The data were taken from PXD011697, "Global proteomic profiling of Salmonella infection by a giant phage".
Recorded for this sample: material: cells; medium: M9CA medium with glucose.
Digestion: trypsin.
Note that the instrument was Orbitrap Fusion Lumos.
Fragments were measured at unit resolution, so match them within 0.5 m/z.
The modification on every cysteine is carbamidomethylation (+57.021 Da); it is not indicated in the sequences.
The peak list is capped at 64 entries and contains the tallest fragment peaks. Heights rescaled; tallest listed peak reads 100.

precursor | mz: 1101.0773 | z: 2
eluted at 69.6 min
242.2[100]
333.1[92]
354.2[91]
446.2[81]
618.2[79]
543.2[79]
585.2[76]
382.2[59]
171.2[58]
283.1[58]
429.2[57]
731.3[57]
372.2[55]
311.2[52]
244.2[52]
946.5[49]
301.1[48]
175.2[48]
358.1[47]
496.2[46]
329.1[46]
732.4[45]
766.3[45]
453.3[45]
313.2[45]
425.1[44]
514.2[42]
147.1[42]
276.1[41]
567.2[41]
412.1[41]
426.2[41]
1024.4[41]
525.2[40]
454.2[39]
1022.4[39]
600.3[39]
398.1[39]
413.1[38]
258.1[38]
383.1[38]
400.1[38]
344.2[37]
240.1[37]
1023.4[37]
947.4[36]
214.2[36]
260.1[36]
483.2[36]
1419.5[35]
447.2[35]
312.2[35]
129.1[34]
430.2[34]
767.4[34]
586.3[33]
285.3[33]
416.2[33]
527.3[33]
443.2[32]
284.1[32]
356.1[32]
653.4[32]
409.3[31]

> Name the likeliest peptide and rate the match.
VAAASAGGVVGSLSQSQLGDLGEK
Confidence: secure, 99%

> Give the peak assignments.
y1-H2O+: 129.1
y1+: 147.1
b2+: 171.2
a3+: 214.2
b3+: 242.2
y2+: 276.1
b4+: 313.2
y3+: 333.1
b5-H2O+: 382.2
b5+: 400.1
y4+: 446.2
b8+: 585.2
b8+ iso1: 586.3
y6+: 618.2
y7+: 731.3
y9+: 946.5
y9+ iso1: 947.4

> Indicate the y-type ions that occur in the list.
y1, y2, y3, y4, y6, y7 and y9.

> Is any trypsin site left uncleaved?
The peptide contains none.